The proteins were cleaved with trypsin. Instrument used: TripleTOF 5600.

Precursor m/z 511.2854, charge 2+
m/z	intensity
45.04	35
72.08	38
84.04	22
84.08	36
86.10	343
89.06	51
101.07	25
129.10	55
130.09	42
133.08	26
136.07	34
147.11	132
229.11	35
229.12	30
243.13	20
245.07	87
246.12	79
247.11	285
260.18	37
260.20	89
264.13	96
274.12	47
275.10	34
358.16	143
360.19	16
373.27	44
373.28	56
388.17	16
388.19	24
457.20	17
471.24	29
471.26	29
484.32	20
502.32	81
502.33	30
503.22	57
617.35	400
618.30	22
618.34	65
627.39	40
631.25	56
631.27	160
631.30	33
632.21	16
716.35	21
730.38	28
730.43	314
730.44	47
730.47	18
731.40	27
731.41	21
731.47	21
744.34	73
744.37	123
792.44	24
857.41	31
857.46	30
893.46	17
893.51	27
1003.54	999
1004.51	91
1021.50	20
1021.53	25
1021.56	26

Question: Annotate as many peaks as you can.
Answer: y1 +K (147.11), y2 +L (260.20), y3 +L (373.28), y4 +E (502.32), y5 +D (617.35), y6 +L (730.44), y7 +Y (893.51), y1-H2O (129.10), y1-NH3 (130.09), y4-H2O (484.32), b2-H2O (274.12), b2-NH3 (275.10), b3-NH3 (388.19), b4-NH3 (503.22), b5-H2O (631.27), b6-H2O (744.37), a1 (101.07), a2 (264.13), parent (1021.56), LDE internal (358.16), LDEL internal (471.24), imm. E-H2O (84.04), imm. K-NH3 (84.08), imm. L/I (86.10), imm. Y (136.07)

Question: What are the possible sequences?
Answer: QYLDELLK
Conf.: 99%

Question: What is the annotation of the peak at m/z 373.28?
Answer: Peak m/z 373.28 -> y3: the last 3 residues (LLK), charge 1+.